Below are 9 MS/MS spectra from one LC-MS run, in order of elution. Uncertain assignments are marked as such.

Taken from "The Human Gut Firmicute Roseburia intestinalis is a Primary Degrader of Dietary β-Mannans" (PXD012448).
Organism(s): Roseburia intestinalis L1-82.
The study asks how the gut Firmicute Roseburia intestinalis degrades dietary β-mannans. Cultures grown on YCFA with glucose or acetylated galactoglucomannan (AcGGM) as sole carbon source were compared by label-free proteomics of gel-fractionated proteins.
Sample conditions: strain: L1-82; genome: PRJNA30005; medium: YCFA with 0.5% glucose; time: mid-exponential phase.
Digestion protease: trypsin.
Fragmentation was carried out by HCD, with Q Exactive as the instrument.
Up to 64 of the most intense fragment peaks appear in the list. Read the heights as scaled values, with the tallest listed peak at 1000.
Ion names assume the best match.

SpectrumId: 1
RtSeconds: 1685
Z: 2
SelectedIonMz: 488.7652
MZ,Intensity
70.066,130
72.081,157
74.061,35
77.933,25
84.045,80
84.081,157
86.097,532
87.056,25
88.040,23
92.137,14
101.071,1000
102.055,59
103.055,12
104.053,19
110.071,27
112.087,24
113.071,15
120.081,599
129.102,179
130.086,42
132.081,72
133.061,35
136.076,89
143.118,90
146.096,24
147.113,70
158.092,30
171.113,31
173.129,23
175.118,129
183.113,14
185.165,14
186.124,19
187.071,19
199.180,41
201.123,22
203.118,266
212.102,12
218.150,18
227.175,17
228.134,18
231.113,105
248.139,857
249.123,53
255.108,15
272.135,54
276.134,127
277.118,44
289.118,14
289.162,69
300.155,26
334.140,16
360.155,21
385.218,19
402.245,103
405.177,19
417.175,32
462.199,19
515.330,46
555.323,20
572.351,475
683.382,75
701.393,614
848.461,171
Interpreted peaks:
  175.118 y1 +R
  289.162 y2 +N
  402.245 y3 +L
  515.330 y4 +L
  572.351 y5 +G
  701.393 y6 +E
  848.461 y7 +F
  276.134 b2 +(cam)-AF
  405.177 b3 +E
  462.199 b4 +G
  158.092 y1-NH3
  272.135 y2-NH3
  385.218 y3-NH3
  555.323 y5-NH3
  683.382 y6-H2O
  101.071 a1
  248.139 a2
  143.118 internal-GL-CO
  171.113 internal-GL
  187.071 internal-EG
  199.180 internal-LL-CO
  227.175 internal-LL
  228.134 internal-LN
  249.123 internal-FE-CO
  277.118 internal-FE
  300.155 internal-EGL
  334.140 internal-FEG
  84.045 immonium E-H2O
  86.097 immonium L/I
  87.056 immonium N
  102.055 immonium E
  112.087 immonium R-NH3
  120.081 immonium F
Sequences that fit: {"(cam)-AFEGLLNR": 0.85}

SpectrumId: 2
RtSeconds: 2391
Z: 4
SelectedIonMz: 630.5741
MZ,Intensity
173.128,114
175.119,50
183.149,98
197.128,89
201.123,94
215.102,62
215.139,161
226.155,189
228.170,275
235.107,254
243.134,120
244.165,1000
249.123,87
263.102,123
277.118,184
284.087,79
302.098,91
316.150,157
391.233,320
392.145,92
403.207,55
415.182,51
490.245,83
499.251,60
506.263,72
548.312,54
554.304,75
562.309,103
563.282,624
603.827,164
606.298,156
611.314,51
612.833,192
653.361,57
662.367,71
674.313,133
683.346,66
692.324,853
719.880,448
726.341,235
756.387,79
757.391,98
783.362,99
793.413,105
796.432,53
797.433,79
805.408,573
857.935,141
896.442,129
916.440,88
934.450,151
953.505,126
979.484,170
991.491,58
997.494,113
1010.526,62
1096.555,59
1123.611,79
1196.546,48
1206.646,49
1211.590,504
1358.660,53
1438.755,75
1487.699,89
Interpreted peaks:
  244.165 y2 +PK
  391.233 y3 +F
  506.263 y4 +D
  563.282 y5 +G
  692.324 y6 +E
  805.408 y7 +I
  403.207 y7++
  934.450 y8 +E
  1196.546 y10 +DF
  228.170 b2 +VK
  953.505 b8
  1010.526 b9 +G
  1123.611 b10 +I
  562.309 b10++
  612.833 b11++ +T
  662.367 b12++ +V
  1438.755 b13 +D
  719.880 b13++
  793.413 b14++ +F
  857.935 b15++ +E
  226.155 y2-H2O
  674.313 y6-H2O
  916.440 y8-H2O
  1206.646 b11-H2O
  603.827 b11-H2O++
  653.361 b12-H2O++
  173.128 internal-TV-CO
  197.128 internal-IT-H2O
  201.123 internal-TV
  215.102 internal-VD
  215.139 internal-IT
  235.107 internal-DF-CO
  243.134 internal-EI
  249.123 internal-FE-CO
  263.102 internal-DF
  277.118 internal-FE
  284.087 internal-EN(deam)G-H2O
  302.098 internal-EN(deam)G
  316.150 internal-TVD
  392.145 internal-DFE
  415.182 internal-EN(deam)GI
  611.314 internal-PIRDE
  726.341 internal-PIRDEN(deam)
Sequences that fit: {"VKPIRDEN(deam)GITVDFEIEGDFPK": 0.95}

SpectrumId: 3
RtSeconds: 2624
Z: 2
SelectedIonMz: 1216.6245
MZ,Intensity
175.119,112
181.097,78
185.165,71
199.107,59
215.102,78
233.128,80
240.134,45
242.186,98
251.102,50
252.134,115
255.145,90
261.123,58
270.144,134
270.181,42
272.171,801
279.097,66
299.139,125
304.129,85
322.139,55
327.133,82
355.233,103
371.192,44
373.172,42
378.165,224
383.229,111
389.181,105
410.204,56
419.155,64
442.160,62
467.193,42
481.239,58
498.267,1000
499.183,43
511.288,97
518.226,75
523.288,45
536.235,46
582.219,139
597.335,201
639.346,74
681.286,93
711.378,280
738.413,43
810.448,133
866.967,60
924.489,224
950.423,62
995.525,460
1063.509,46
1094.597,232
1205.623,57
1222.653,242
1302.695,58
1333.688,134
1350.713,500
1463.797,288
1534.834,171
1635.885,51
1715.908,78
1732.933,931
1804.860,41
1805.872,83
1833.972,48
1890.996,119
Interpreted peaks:
  175.119 y1 +R
  272.171 y2 +P
  498.267 y4 +PE
  597.335 y5 +V
  711.378 y6 +N
  810.448 y7 +V
  924.489 y8 +N
  995.525 y9 +A
  1094.597 y10 +V
  1222.653 y11 +Q
  1350.713 y12 +Q
  1463.797 y13 +I
  1534.834 y14 +A
  1635.885 y15 +T
  1732.933 y16 +P
  866.967 y16++
  1833.972 y17 +T
  1890.996 y18 +G
  215.102 b2 +VD
  378.165 b3 +Y
  255.145 y2-NH3
  481.239 y4-NH3
  1205.623 y11-NH3
  1333.688 y12-NH3
  1715.908 y16-NH3
  681.286 b6-H2O
  950.423 b9-H2O
  1063.509 b10-H2O
  181.097 internal-TP-H2O
  199.107 internal-TP
  251.102 internal-DY-CO
  252.134 internal-PTA-H2O
  270.144 internal-PTA
  279.097 internal-DY
  299.139 internal-YY-CO
  304.129 internal-YGT-H2O
  322.139 internal-YGT
  327.133 internal-YY
  371.192 internal-TPTA
  383.229 internal-PTAI
  442.160 internal-DYY
  499.183 internal-DYYG
  511.288 internal-PTAIQ
  639.346 internal-PTAIQQ
Sequences that fit: {"VDYYGTPTAIQQVANVNVPEPR as its M+1 isotope": 0.99}

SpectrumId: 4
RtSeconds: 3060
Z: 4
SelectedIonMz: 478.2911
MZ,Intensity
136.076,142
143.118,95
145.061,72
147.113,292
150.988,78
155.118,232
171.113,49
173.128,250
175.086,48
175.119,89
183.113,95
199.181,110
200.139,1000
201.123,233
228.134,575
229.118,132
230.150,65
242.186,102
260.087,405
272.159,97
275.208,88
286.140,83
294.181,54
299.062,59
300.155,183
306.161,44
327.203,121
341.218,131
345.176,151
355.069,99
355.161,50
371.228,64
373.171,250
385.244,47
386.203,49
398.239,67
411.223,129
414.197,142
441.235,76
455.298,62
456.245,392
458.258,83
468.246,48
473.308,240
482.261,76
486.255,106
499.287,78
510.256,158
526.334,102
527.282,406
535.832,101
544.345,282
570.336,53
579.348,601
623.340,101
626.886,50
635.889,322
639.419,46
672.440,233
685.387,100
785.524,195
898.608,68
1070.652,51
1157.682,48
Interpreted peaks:
  147.113 y1 +K
  275.208 y2 +K
  473.308 y4 +PT
  544.345 y5 +A
  672.440 y6 +K
  785.524 y7 +L
  898.608 y8 +I
  1070.652 y10 +GD
  535.832 y10++
  1157.682 y11 +S
  579.348 y11++
  635.889 y12++ +L
  228.134 b2 +(cam)-GI
  341.218 b3 +I
  456.245 b4 +D
  527.282 b5 +A
  455.298 y4-H2O
  526.334 y5-H2O
  626.886 y12-H2O++
  200.139 a2
  499.287 a5
  145.061 internal-SG
  173.128 internal-LS-CO
  183.113 internal-LS-H2O
  201.123 internal-LS
  229.118 internal-ID
  230.150 internal-TK
  242.186 internal-LK
  260.087 internal-SGD
  286.140 internal-GDI
  300.155 internal-IDA
  327.203 internal-PTK
  371.228 internal-ILSG
  373.171 internal-LSGD
  385.244 internal-AILS
  398.239 internal-KAPT
Sequences that fit: {"(cam)-GIIDAILSGDILKAPTKK": 0.75}

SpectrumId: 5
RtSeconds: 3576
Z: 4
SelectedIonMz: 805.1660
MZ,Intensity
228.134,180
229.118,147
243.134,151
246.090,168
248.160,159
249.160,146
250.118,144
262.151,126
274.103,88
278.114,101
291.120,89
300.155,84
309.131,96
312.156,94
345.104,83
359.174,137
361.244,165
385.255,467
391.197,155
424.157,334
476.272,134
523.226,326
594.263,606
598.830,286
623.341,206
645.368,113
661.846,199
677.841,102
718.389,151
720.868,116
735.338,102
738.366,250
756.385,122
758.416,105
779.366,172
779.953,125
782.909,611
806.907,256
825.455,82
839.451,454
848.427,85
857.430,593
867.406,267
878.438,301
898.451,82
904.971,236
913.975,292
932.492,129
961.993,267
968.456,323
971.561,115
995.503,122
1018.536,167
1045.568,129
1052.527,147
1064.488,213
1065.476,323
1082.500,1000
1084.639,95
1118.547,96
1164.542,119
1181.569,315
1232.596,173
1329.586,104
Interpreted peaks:
  248.160 y2 +TK
  361.244 y3 +L
  476.272 y4 +D
  623.341 y5 +F
  738.366 y6 +D
  867.406 y7 +E
  968.456 y8 +T
  1082.500 y9 +N
  1181.569 y10 +V
  309.131 b3 +GNH
  424.157 b4 +D
  523.226 b5 +V
  594.263 b6 +A
  932.492 b9 +PLK
  661.846 b12++ +INY
  718.389 b13++ +I
  782.909 b14++ +E
  839.451 b15++ +L
  904.971 b16++ +M
  961.993 b17++ +N
  1018.536 b18++ +L
  1064.488 y9-H2O
  1065.476 y9-NH3
  1164.542 y10-NH3
  291.120 b3-H2O
  228.134 internal-IN
  229.118 internal-DL
  243.134 internal-IE
  246.090 internal-MN
  250.118 internal-NY-CO
  278.114 internal-NY
  359.174 internal-LMN
  391.197 internal-INY
Sequences that fit: {"GNHDVAPLKINYIELMNLVNTEDFDLTK as its M+1 isotope": 0.99}

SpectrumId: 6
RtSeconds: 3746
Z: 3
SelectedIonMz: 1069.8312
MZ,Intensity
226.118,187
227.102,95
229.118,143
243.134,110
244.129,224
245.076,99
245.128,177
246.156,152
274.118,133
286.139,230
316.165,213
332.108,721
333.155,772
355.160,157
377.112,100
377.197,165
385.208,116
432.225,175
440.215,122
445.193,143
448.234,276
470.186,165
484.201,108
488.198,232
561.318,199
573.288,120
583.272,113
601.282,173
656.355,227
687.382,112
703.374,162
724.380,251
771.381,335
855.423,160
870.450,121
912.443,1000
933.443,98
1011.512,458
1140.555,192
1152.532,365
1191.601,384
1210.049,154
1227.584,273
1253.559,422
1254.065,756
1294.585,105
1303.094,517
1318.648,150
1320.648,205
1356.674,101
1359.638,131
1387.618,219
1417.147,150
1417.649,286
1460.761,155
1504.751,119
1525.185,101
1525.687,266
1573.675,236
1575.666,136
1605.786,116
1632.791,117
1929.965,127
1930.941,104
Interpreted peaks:
  246.156 y2 +AR
  377.197 y3 +M
  448.234 y4 +A
  561.318 y5 +L
  724.380 y6 +Y
  855.423 y7 +M
  912.443 y8 +G
  1011.512 y9 +V
  1140.555 y10 +E
  1227.584 y11 +S
  1387.618 y12 +C(cam)
  1573.675 y14 +GE
  1152.532 y20++
  1210.049 y21++ +D
  1253.559 y22++ +S
  1303.094 y23++ +V
  1359.638 y24++ +I
  1417.147 y25++ +D
  1525.185 y27++ +SE
  244.129 b3 +GVS
  488.198 b5 +ED
  601.282 b6 +I
  1356.674 b13
  1632.791 b15 +FE
  1294.585 y23-NH3++
  226.118 b3-H2O
  355.160 b4-H2O
  470.186 b5-H2O
  583.272 b6-H2O
  573.288 a6
  229.118 internal-DI
  245.076 internal-ED
  286.139 internal-EVG
  332.108 internal-SED
  333.155 internal-ANF
  377.112 internal-EC(cam)S
  445.193 internal-SEDI
  1254.065 y22++ M+1
  1417.649 y25++ M+1
  1525.687 y27++ M+1
Sequences that fit: {"GVSEDIVSDLRANFEGEC(cam)SEVGMYLAMAR as its M+2 isotope": 0.99}

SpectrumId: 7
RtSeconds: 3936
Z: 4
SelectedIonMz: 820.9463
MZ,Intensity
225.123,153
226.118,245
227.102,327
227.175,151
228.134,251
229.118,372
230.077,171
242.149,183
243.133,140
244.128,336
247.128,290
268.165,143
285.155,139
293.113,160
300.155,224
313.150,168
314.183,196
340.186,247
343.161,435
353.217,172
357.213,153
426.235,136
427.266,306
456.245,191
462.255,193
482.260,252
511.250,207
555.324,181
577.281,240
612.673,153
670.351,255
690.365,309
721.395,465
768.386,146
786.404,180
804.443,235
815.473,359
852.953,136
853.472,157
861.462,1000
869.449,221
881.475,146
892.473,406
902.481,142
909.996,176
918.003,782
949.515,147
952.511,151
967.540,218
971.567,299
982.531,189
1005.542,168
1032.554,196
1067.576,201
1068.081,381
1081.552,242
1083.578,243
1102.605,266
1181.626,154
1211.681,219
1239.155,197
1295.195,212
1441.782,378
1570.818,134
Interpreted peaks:
  247.128 y2 +ID
  462.255 y4 +KS
  577.281 y5 +D
  690.365 y6 +I
  314.183 b3 +GKQ
  427.266 b4 +L
  555.324 b6 +GA
  670.351 b7 +D
  869.449 b9 +AQ
  982.531 b10 +L
  1083.578 b11 +T
  1211.681 b12 +K
  804.443 b16++
  861.462 b17++ +N
  918.003 b18++ +L
  967.540 b19++ +V
  1067.576 b21++ +EA
  1181.626 b23++ +ID
  1295.195 b25++ +NL
  229.118 y2-H2O
  852.953 b17-NH3++
  242.149 internal-LGA
  285.155 internal-IGN
  300.155 internal-EIG
  340.186 internal-PEI
  343.161 internal-IDN
  357.213 internal-IDK
  456.245 internal-TKPE
  511.250 internal-PEIGN
  1068.081 b21++ M+1
Sequences that fit: {"GKQLGADAQLTKPEIGNLVEAIDNLIDKSID as its M+2 isotope": 0.95}

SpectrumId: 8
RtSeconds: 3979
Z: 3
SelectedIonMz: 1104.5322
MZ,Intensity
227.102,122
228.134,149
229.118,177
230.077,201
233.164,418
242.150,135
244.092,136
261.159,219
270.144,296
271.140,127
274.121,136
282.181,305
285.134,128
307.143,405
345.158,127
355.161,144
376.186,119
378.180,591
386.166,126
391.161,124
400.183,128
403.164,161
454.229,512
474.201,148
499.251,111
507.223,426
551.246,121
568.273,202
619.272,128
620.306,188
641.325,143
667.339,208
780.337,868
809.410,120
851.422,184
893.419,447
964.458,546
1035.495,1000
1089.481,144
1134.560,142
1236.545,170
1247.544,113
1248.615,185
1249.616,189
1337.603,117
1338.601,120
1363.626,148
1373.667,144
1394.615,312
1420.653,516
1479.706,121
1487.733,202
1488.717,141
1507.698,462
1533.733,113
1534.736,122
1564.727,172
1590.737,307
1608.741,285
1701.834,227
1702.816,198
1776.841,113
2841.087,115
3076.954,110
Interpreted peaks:
  307.143 y2 +C(cam)K
  378.180 y3 +A
  507.223 y4 +E
  620.306 y5 +L
  780.337 y6 +C(cam)
  893.419 y7 +I
  964.458 y8 +A
  1035.495 y9 +A
  1134.560 y10 +V
  1248.615 y11 +N
  1363.626 y12 +D
  1420.653 y13 +G
  1533.733 y14 +L
  1701.834 y16 +PA
  851.422 y16++
  261.159 b2 +IF
  376.186 b3 +D
  619.272 b6 +GAD
  1089.481 b9 +WFH
  1236.545 b10 +F
  1337.603 b11 +T
  1394.615 b12 +G
  1507.698 b13 +I
  1608.741 b14 +T
  1776.841 b16 +PA
  1590.737 b14-H2O
  233.164 a2
  1479.706 a13
  230.077 internal-DN
  242.150 internal-ALG
  244.092 internal-DGA
  270.144 internal-TPA
  274.121 internal-IC(cam)
  282.181 internal-PAL
  285.134 internal-FH
  345.158 internal-AIC(cam)
  386.166 internal-GDNV
  391.161 internal-FDGA
  400.183 internal-LGDN
  403.164 internal-C(cam)LE
  454.229 internal-PALGD
  474.201 internal-C(cam)LEA
  568.273 internal-PALGDN
  1249.616 y11 M+1
  1338.601 b11 M+1
  1534.736 y14 M+1
Sequences that fit: {"IFDGADWFHFTGITPALGDNVAAIC(cam)LEAC(cam)K as its M+2 isotope": 0.99}

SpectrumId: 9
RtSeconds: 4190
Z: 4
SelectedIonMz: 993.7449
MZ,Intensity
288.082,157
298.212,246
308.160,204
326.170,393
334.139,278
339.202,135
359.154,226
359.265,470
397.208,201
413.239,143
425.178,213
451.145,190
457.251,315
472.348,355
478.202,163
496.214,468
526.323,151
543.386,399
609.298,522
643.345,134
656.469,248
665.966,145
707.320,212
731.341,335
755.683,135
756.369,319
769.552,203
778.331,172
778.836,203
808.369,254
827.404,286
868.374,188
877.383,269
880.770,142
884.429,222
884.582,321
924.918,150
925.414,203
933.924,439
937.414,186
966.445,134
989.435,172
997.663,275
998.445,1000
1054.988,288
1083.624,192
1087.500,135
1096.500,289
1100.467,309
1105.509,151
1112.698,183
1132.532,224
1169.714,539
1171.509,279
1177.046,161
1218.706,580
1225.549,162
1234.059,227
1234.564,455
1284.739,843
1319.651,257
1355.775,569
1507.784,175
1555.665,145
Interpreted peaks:
  359.265 y3 +LVK
  472.348 y4 +L
  543.386 y5 +A
  656.469 y6 +L
  769.552 y7 +I
  884.582 y8 +D
  997.663 y9 +L
  1112.698 y10 +D
  1169.714 y11 +G
  1284.739 y12 +D
  1355.775 y13 +A
  425.178 b4
  496.214 b5 +A
  609.298 b6 +L
  756.369 b7 +F
  827.404 b8 +A
  884.429 b9 +G
  1555.665 b16
  778.331 b16++
  877.383 b18++ +PT
  933.924 b19++ +L
  998.445 b20++ +E
  665.966 b20+++
  1054.988 b21++ +L
  1105.509 b22++ +T
  1234.059 b25++ +AAD
  478.202 b5-H2O
  868.374 b18-H2O++
  924.918 b19-H2O++
  989.435 b20-H2O++
  1096.500 b22-H2O++
  288.082 internal-DGD
  298.212 internal-ILA
  334.139 internal-ADF
  359.154 internal-TAAD
  413.239 internal-DILA
  778.836 b16++ M+1
  925.414 b19-H2O++ M+1
  1234.564 b25++ M+1
Sequences that fit: {"EASHALFAGGGDSAHM(ox)PTLELTAADFADGDLDILALLVK as its M+3 isotope": 0.98}